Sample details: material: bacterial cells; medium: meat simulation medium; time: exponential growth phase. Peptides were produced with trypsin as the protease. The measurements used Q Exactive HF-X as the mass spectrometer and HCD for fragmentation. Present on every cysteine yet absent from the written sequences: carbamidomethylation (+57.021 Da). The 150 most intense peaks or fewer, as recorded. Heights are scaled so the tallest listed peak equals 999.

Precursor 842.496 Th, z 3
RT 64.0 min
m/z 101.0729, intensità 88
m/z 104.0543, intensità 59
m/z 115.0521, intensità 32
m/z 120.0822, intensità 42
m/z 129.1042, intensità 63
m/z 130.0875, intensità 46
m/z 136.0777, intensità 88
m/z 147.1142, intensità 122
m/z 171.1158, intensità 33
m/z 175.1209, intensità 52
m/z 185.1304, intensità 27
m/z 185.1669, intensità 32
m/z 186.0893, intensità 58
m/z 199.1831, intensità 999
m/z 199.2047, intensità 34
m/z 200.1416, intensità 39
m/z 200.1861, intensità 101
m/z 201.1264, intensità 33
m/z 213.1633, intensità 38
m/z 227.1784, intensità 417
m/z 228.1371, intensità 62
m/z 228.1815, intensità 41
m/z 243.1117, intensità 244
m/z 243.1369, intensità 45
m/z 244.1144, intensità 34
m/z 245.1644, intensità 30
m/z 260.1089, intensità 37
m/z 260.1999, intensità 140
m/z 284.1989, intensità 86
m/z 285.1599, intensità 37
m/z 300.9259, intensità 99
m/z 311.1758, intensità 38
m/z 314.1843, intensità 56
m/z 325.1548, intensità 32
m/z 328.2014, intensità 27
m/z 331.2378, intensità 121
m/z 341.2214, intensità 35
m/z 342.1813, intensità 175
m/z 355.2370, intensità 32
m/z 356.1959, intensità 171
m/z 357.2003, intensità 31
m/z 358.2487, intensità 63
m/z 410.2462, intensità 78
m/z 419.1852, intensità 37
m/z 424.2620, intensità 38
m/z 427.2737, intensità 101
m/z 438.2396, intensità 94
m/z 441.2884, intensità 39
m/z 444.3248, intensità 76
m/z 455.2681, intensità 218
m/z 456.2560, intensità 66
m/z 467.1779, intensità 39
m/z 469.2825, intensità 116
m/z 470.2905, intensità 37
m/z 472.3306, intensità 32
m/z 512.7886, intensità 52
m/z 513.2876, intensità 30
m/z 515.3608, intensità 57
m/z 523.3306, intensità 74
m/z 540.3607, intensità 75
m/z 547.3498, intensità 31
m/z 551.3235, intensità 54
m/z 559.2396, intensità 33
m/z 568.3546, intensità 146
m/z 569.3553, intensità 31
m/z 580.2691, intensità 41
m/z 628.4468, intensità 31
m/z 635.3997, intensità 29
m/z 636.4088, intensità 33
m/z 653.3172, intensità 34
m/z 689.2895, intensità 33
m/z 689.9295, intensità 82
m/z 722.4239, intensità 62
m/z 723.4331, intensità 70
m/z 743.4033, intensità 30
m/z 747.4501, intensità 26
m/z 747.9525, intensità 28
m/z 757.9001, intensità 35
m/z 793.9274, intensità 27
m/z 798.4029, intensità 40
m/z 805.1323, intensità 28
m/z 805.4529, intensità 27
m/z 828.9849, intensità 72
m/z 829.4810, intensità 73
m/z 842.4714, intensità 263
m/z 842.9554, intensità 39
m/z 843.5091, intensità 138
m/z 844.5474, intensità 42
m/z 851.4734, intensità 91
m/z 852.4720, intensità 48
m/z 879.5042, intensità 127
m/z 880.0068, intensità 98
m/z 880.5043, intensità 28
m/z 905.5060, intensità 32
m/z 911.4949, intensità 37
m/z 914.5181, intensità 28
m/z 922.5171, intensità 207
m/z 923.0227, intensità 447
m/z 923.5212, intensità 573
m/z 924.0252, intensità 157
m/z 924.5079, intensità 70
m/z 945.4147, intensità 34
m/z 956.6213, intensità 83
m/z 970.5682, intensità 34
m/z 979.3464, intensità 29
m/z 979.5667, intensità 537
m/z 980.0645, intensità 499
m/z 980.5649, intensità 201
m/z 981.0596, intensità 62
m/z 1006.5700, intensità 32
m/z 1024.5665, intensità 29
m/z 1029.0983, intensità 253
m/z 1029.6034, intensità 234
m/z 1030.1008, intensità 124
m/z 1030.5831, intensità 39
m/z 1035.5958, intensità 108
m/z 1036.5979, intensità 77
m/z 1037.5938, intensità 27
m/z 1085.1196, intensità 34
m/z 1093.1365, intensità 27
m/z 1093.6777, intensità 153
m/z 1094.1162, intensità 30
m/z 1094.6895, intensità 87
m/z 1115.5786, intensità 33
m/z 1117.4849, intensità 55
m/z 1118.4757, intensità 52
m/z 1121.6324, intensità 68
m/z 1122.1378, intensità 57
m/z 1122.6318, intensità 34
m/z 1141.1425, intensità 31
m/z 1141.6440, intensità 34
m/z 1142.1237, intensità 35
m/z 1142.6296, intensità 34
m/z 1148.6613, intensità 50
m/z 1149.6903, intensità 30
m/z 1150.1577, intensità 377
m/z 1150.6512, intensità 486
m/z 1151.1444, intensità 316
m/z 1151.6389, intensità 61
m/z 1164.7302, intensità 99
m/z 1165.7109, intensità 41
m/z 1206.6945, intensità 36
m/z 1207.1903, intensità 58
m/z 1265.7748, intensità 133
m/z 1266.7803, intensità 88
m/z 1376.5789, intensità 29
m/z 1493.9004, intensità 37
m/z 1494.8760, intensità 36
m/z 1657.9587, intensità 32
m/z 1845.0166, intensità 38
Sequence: ILGGQVLSTYDITAHINTLALAIK
Assignment confidence: 99%
Chemical formula: C115H193N29O34
Share of listed intensity explained: 72%
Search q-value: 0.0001
Protein match: FAD-dependent oxidoreductase (RAK27_10280, A0AAW9K4C9)
Protein positions: 390-413
Neutral mass: 2524.466 Da
Residues the ladder does not order: I16-T18
Fragment annotation:
imm Q 101.0729
int GG 115.0521
y1-H2O 129.1042
y1-NH3 130.0875
imm Y 136.0777
y1 147.1142
int LG 171.1158
int LA 185.1304
int VL-CO 185.1669
int GQ 186.0893
a2 199.1831
int QV-CO 200.1416
a2 isotope 200.1861
int LS 201.1264
int VL 213.1633
b2 227.1784
int QV 228.1371
b2 isotope 228.1815
int GGQ 243.1117
int GGQ isotope 244.1144
y2 260.1999
b3 284.1989
int GQV 285.1599
y3 331.2378
b4 341.2214
int GGQV 342.1813
int LGGQ 356.1959
int LGGQ isotope 357.2003
a5 441.2884
y4 444.3248
b5 469.2825
b5 isotope 470.2905
y5 515.3608
a6 540.3607
y10^2 547.3498
b6-NH3 551.3235
b6 568.3546
b6 isotope 569.3553
y6 628.4468
y13^2 689.9295
y14^2 747.4501
y14^2 isotope 747.9525
y15^2 828.9849
y15^2 isotope 829.4810
y16^2 879.5042
y16^2 isotope 880.0068
y16^2 2nd isotope 880.5043
y17-NH3^2 914.5181
y17^2 923.0227
y17^2 isotope 923.5212
y17^2 2nd isotope 924.0252
y9 956.6213
y18-H2O^2 970.5682
y18^2 979.5667
y18^2 isotope 980.0645
y18^2 2nd isotope 980.5649
y18^2 3rd isotope 981.0596
y19^2 1029.0983
y19^2 isotope 1029.6034
y19^2 2nd isotope 1030.1008
y20^2 1093.1365
y10 1093.6777
y10 isotope 1094.6895
y21^2 1121.6324
y21^2 isotope 1122.1378
y21^2 2nd isotope 1122.6318
y22-H2O^2 1141.1425
y22-H2O^2 isotope 1141.6440
y22^2 1150.1577
y22^2 isotope 1150.6512
y22^2 2nd isotope 1151.1444
y22^2 3rd isotope 1151.6389
y11 1164.7302
y23^2 1206.6945
y23^2 isotope 1207.1903
y12 1265.7748
y12 isotope 1266.7803
y14 1493.9004
y17 1845.0166